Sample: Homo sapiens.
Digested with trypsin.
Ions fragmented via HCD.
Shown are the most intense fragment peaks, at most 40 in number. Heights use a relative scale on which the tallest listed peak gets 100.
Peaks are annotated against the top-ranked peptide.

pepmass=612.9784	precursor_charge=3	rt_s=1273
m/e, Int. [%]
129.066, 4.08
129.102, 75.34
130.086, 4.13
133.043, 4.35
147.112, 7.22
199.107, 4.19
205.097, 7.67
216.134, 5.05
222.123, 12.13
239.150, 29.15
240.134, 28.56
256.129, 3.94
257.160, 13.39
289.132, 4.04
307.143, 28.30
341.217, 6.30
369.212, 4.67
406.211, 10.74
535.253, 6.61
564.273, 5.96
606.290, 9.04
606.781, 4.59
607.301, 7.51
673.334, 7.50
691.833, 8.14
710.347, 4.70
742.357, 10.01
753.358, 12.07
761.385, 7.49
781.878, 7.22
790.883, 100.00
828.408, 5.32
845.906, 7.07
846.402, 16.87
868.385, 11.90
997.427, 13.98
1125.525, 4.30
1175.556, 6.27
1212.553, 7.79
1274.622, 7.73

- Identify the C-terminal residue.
  Lysine, K.

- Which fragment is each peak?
  129.102,y1-H2O
130.086,y1-NH3
133.043,imm(C(cam))
147.112,y1
199.107,internal PT
216.134,internal SK
239.150,b2-H2O
240.134,b2-NH3
256.129,internal PTG
257.160,b2
289.132,y2-H2O
307.143,y2
369.212,internal PTGL
406.211,y3
535.253,y4
606.290,y5
606.781,y10++
607.301,parent-NH3+++
691.833,y12++
742.357,y13++
753.358,y6
781.878,y14-H2O++
790.883,y14++
845.906,b15++
846.402,y15-NH3++
868.385,y7
997.427,y8
1125.525,y9
1212.553,y10

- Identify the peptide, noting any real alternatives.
  KQPTGLSKEDFAEVC[Carbamidomethyl]K
Conf.: 0.99